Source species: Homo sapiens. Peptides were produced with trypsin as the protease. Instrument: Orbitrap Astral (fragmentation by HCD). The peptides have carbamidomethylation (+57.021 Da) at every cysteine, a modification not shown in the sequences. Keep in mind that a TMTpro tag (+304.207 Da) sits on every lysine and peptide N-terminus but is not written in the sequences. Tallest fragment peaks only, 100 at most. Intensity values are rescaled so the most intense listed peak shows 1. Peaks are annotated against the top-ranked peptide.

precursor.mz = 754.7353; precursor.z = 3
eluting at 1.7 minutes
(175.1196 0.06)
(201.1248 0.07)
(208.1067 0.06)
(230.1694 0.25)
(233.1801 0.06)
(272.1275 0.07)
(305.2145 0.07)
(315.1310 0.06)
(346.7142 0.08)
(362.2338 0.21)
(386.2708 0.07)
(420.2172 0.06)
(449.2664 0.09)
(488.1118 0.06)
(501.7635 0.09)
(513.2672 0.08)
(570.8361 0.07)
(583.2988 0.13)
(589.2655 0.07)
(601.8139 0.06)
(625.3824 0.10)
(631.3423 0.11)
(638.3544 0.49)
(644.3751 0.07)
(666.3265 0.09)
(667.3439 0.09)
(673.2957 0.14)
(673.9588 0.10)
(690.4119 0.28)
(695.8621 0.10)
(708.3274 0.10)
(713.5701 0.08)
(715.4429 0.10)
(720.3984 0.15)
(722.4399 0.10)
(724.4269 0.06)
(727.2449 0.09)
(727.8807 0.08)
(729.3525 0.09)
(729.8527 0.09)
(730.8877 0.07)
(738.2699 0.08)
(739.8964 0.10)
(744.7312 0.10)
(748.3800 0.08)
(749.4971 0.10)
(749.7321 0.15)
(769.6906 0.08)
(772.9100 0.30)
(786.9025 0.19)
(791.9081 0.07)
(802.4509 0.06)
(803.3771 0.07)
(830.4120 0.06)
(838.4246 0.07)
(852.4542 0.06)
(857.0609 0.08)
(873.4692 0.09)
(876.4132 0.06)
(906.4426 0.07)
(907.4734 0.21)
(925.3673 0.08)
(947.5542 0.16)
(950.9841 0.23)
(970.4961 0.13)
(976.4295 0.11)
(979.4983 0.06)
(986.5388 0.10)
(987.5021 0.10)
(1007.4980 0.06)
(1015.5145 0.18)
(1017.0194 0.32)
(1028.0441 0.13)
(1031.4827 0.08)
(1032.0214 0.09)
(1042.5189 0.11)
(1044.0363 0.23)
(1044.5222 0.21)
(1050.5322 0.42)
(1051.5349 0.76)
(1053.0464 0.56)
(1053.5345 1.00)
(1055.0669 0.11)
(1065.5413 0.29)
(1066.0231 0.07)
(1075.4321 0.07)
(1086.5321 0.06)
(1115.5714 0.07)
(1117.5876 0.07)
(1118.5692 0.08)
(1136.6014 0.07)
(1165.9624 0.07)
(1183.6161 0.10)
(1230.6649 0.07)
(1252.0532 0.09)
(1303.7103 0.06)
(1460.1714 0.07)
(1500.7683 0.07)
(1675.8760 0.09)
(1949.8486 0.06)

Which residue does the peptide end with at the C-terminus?
Lysine [K].

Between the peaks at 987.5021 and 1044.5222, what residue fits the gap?
The gap comes to 57.0201. The residue that fits is glycine (G), residue mass 57.0215.

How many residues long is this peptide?
Residues: 16.

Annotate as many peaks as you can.
625.3824 = y3; 722.4399 = y4; 947.5542 = y6; 638.3544 = y9++; 695.8621 = y10++; 1675.8760 = y13; 838.4246 = y13++; 950.9841 = y15++; 362.2338 = b1; 644.3751 = b4; 987.5021 = b7; 1044.5222 = b8; 906.4426 = b15++; 305.2145 = intact tag

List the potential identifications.
GPQGVEDGDRPQPSSK (0.99)

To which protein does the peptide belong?
Corrinoid adenosyltransferase MMAB (MMAB, Q96EY8), residues 36 to 51.